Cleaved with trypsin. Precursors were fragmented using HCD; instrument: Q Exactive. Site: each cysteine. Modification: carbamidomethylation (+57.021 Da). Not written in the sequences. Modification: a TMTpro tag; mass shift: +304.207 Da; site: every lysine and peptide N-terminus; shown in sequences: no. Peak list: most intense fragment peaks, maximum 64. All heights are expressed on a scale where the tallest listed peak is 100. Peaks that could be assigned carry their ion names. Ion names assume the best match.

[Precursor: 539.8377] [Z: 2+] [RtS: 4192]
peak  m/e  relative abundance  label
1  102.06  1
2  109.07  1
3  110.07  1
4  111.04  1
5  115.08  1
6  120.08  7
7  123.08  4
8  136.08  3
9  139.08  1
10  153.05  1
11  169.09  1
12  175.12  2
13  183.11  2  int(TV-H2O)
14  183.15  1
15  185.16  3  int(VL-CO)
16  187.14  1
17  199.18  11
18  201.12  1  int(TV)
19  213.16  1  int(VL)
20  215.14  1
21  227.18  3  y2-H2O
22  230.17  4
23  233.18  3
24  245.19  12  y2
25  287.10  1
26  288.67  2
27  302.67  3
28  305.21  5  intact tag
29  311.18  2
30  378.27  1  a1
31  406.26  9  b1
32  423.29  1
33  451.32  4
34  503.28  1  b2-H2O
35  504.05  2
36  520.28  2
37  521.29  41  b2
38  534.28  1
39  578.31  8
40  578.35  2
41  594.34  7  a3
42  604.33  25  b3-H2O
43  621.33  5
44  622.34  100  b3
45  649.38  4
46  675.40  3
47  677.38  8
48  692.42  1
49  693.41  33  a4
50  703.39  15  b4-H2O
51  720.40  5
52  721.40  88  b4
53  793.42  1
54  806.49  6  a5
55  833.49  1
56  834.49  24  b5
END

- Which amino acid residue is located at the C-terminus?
  Leucine or isoleucine [L/I].

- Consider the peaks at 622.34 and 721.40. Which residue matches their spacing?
  Observed 99.06, residue mass 99.07, matched to valine (V).

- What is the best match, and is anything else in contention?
  TDTVLIL
Certainty: probable
Competing matches: nothing close

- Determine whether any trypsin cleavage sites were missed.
  There are none.

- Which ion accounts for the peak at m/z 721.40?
  mz=721.40; ion=b4; description=the first 4 residues (TDTV), charge 1+

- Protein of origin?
  Calcyclin-binding protein (CACYBP, Q9HB71), residues 147 to 153.